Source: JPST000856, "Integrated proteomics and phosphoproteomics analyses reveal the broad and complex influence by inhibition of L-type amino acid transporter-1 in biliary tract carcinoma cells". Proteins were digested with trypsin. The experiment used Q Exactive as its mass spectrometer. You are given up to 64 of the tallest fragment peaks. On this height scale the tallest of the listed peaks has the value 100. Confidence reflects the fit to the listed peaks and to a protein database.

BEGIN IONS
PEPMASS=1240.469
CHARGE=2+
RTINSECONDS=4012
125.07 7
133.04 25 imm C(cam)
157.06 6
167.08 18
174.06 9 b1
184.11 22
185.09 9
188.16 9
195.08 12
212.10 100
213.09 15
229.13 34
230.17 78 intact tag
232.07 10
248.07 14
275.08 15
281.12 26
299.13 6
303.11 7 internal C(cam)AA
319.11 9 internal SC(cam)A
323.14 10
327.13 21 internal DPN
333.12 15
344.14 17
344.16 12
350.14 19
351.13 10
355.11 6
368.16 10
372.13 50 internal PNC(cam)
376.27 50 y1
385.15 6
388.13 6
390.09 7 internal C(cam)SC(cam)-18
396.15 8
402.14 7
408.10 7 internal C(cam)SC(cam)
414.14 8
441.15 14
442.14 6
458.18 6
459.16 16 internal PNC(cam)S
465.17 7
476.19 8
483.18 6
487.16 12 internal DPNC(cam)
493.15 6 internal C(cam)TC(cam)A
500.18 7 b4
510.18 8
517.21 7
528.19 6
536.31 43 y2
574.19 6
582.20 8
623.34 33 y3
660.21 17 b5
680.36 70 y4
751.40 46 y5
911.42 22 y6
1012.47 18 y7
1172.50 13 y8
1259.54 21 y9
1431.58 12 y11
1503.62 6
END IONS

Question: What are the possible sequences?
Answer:
1. (ac)-MDPNC(cam)SC(cam)AAGDSC(cam)TC(cam)AGSC(cam)K(tmt) [confident]

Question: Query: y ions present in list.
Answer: y1, y2, y3, y4, y5, y6, y7, y8, y9 and y11.

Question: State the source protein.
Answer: Metallothionein-2 (MT2A, P02795), residues 1 to 20.